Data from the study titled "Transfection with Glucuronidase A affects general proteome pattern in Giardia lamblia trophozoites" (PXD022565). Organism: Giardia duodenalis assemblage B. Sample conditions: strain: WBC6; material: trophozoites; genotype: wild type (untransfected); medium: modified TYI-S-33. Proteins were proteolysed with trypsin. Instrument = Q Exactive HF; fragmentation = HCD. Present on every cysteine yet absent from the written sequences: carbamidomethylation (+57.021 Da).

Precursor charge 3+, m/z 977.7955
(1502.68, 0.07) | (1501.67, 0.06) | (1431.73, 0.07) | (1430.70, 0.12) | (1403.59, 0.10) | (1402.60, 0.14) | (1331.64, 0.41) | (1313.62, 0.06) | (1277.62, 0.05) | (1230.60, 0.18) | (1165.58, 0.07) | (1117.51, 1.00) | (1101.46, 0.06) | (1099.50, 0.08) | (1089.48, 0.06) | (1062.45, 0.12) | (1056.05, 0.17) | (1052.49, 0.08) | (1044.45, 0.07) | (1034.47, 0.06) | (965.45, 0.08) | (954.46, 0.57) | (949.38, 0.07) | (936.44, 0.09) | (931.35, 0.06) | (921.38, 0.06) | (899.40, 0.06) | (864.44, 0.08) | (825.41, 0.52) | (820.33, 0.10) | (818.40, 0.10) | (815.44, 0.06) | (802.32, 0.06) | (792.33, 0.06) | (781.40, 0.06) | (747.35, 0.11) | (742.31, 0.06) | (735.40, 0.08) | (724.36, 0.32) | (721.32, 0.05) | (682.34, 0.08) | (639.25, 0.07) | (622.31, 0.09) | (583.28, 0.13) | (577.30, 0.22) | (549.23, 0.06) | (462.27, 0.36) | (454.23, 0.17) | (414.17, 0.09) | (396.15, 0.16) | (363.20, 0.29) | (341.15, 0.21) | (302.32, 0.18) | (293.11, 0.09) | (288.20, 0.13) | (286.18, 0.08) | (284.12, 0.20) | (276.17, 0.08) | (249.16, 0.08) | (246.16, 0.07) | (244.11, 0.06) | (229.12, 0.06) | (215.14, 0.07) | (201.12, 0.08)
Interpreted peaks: {"y_2 +TR": 276.17, "y_3 +S": 363.20, "y_4 +V": 462.27, "y_5 +D": 577.30, "y_6 +F": 724.36, "y_7 +T": 825.41, "y_8 +E": 954.46, "y_9 +Y": 1117.51, "y_10 +L": 1230.60, "y_11 +T": 1331.64, "y_12 +V": 1430.70, "b_3 +YSY": 414.17, "b_6 +YGW": 820.33, "b_7 +E": 949.38, "b_8 +L": 1062.45, "b_12": 1402.60, "b_13 +V": 1501.67, "y_8-H2O": 936.44, "y_9-H2O": 1099.50, "y_11-H2O": 1313.62, "b_3-H2O": 396.15, "b_6-H2O": 802.32, "b_7-H2O": 931.35, "b_8-H2O": 1044.45, "b_9-H2O": 1101.46, "a_6": 792.33, "a_7": 921.38, "internal VT": 201.12, "internal TL": 215.14, "internal GW": 244.11, "internal PAD": 284.12, "internal YE": 293.11, "internal GPAD": 341.15, "b_13 isotope": 1502.68}
Top candidate: YSYYGWELGPADVVTLYETFDVSTR, very high, 99%
Modifications: none | Formula: C137H191N29O43 | Monoisotopic mass: 2930.3651 Da | Share of listed intensity explained: 71% | Precursor neutral mass: 2930.365 Da | Order not fixed by the main ion series: Y1-Y3, Y4-W6, G9-D12, T24-R25